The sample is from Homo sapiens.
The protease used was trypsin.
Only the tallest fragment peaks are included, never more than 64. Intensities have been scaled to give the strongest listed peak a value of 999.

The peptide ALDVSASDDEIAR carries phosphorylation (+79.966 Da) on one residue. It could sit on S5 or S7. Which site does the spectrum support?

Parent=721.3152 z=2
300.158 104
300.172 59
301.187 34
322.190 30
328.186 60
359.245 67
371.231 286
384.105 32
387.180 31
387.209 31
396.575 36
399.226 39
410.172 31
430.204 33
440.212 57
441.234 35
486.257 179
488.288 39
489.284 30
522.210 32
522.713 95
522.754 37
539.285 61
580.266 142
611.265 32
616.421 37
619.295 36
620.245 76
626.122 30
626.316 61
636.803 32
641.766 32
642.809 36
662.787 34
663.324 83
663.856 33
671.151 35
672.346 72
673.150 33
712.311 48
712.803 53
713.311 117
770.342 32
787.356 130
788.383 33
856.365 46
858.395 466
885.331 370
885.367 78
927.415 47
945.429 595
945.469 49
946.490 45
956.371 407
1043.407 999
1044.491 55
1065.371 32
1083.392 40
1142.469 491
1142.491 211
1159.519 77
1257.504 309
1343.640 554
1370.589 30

Position of the modification: S7. Written out: ALDVSAS(+79.97)DDEIAR. The fragment evidence, b5 at 486.257, y7 at 885.331 and y8 at 956.371, agrees with S7 but not with S5.

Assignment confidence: confident
Fragment assignments: 359.245 is y3 +IAR, 488.288 is y4 +E, 885.331 is y7 +S(+79.97)DD, 956.371 is y8 +A, 1043.407 is y9 +S, 522.210 is y9^2+, 1142.469 is y10 +V, 1257.504 is y11 +D, 1370.589 is y12 +L, 300.158 is b3 +ALD, 399.226 is b4 +V, 486.257 is b5 +S, 1083.392 is b10, 787.356 is y7-H3PO4, 858.395 is y8-H3PO4, 945.429 is y9-H3PO4, 1044.491 is y10-H3PO4, 522.754 is y10-H3PO4^2+, 1159.519 is y11-H3PO4, 580.266 is y11-H3PO4^2+, 620.245 is y11-H2O^2+, 636.803 is y12-H3PO4^2+, 539.285 is b6-H2O, 626.316 is b7-H3PO4, 856.365 is b9-H3PO4, 1065.371 is b10-H2O, 371.231 is a4, 712.311 is p-H2O^2+, 712.803 is p-NH3^2+, 328.186 is internal LDV